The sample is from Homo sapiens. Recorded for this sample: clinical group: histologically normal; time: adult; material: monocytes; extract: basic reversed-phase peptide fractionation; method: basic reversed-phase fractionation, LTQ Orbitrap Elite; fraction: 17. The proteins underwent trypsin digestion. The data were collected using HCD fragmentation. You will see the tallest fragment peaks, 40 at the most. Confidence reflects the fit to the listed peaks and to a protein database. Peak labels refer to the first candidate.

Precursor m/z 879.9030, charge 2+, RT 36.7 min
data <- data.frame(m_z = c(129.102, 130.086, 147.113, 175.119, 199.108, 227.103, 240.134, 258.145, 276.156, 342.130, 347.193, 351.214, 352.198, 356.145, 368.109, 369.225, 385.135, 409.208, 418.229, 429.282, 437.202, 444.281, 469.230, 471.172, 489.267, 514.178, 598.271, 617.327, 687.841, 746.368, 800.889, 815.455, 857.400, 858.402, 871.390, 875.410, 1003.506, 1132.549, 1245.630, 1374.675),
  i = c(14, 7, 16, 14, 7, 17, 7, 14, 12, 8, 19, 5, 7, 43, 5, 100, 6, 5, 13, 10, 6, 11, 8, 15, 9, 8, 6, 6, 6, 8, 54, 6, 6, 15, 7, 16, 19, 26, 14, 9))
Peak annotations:
m/z 147.113: y1
m/z 276.156: y2
m/z 347.193: y3
m/z 418.229: y4
m/z 489.267: y5
m/z 617.327: y6
m/z 746.368: y7
m/z 875.410: y8
m/z 1003.506: y9
m/z 1132.549: y10
m/z 1245.630: y11
m/z 1374.675: y12
m/z 687.841: y12++
m/z 800.889: y14++
m/z 385.135: b3
m/z 514.178: b4
m/z 129.102: y1-H2O
m/z 130.086: y1-NH3
m/z 258.145: y2-H2O
m/z 857.400: y8-H2O
m/z 871.390: prec-NH3++
m/z 199.108: int. PE-CO
m/z 227.103: int. PE
m/z 356.145: int. PEE
m/z 469.230: int. PEEI
m/z 598.271: int. PEEIE
Ranking:
1) [Carbamyl]-DPEEIEKEEQAAAEK (high)
Molecular formula: C72H115N19O32 | Precursor mass error: -2.3 ppm | Share of listed intensity explained: 63% | Backbone bonds with an ion: 13 of 14 | Observed mass: 1757.791 Da | Order not fixed by the main ion series: P2-E3